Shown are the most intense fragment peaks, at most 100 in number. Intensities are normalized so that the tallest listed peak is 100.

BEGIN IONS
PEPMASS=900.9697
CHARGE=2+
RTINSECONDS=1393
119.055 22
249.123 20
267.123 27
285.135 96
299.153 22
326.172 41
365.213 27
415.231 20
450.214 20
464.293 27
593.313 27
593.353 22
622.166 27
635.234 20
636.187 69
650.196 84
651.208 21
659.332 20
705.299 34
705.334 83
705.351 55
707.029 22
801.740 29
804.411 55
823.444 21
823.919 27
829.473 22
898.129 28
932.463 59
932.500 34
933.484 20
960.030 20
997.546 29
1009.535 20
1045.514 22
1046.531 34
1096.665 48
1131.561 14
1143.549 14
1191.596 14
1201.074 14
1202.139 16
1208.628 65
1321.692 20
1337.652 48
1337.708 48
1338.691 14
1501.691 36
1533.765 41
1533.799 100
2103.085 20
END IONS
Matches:
  PGLPVEYLQVPSASMGR (confidence 0.99)
Elemental formula: C80H129N21O24S; Calculated monoisotopic mass: 1799.9240 Da; Share of listed intensity explained: 31%; Backbone bonds with an ion: 9 of 16; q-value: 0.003; Observed mass: 1799.925 Da
What each peak is: internal PVE 326.172, b4+ 365.213, y4+ 450.214, b5+ 464.293, y7+ 705.334, y8+ 804.411, y15++ 823.919, y9+ 932.463, b9+ 997.546, y11-NH3+ 1191.596, y11+ 1208.628, y12+ 1337.652, y14+ 1533.765

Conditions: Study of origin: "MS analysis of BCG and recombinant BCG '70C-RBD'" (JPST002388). Recorded for this sample: organism: Mycobacterium bovis BCG; medium: Sauton medium; extract: SDS-PAGE gel band, in-gel trypsin digest. Peptides were produced with trypsin as the protease. MS/MS acquired on TripleTOF 5600.